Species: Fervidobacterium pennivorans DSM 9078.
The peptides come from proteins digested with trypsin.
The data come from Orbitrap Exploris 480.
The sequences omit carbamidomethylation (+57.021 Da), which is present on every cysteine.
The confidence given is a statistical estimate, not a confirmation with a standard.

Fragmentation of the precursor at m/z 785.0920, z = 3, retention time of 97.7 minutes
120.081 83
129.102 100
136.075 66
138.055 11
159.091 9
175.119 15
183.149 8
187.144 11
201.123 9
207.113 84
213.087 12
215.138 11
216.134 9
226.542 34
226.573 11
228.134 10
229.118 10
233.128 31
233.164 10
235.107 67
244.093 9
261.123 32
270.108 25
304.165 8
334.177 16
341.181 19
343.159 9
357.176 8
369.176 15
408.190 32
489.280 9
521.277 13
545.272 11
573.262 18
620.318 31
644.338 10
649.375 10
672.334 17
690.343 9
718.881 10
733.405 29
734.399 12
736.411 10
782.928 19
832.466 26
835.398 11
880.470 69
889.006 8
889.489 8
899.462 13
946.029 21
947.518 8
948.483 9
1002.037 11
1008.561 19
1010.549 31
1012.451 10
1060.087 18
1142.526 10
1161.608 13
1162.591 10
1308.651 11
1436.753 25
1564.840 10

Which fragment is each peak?
ion	m/z
immonium F	120.08
y1	175.12
int(LS)	201.12
a2	207.11
int(NI)	228.13
int(VE)	229.12
b2	235.11
int(EN)	244.09
b3	334.18
int(VEN)	343.16
int(ENI)	357.18
y4	489.28
y5	620.32
b6-H2O	672.33
b6	690.34
y12++	718.88
y6	733.41
y13++	782.93
y14++	832.47
y7	880.47
y15++	889.01
y16++	946.03
y17-NH3++	1002.04
y8	1008.56
y17++	1010.55
y18++	1060.09
y12	1436.75
y13	1564.84

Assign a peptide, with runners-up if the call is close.
#1 SFVENIVKGEELKFIMNLSR: 99%

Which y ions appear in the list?
y1, y4, y5, y6, y7, y8, y12, y13, y14, y15, y16, y17 and y18.

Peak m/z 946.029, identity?
mz=946.029; ion=y16++; description=the last 16 residues (NIVKGEELKFIMNLSR), charge 2+